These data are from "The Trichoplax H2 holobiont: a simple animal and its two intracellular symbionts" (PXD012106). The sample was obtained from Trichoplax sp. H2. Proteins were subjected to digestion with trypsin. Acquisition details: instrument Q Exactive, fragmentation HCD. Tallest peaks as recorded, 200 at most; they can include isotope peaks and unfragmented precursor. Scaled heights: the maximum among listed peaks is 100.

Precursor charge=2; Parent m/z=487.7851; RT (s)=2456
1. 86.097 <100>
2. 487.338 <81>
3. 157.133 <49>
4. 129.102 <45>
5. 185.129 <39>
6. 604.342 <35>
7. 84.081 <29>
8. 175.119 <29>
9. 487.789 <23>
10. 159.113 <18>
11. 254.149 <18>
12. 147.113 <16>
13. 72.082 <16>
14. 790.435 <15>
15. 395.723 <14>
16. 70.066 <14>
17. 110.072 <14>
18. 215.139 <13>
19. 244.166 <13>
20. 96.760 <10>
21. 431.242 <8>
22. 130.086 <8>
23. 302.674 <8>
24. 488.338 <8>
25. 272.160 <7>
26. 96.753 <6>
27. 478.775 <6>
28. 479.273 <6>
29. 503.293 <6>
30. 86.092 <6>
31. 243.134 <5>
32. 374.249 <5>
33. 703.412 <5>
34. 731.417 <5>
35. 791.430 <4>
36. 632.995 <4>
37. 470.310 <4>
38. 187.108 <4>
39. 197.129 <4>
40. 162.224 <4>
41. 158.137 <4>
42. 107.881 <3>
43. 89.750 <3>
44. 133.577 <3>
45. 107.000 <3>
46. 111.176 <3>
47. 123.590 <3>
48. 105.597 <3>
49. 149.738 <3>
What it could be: {"LASVTEAKR": "99%"}
Formula: C41H75N13O14
Calculated mass: 973.5556 Da
Share of listed intensity explained: 59%
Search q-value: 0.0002
Measured neutral mass: 973.556 Da
Residues whose order the peaks leave open: A7-K8
Peak labels: immonium V (72.082), immonium K-NH3 (84.081), immonium L/I (86.097), a2 (157.133), a2 iso1 (158.137), internal SV-CO (159.113), y1 (175.119), b2 (185.129), internal SV (187.108), a3 (244.166), b3-H2O (254.149), b3 (272.160), y5(2+) (302.674), y3 (374.249), y7(2+) (395.723), y8(2+) (431.242), p-H2O(2+) (478.775), p-H2O(2+) iso1 (479.273), y4 (503.293), y5 (604.342), y6 (703.412), y7 (790.435)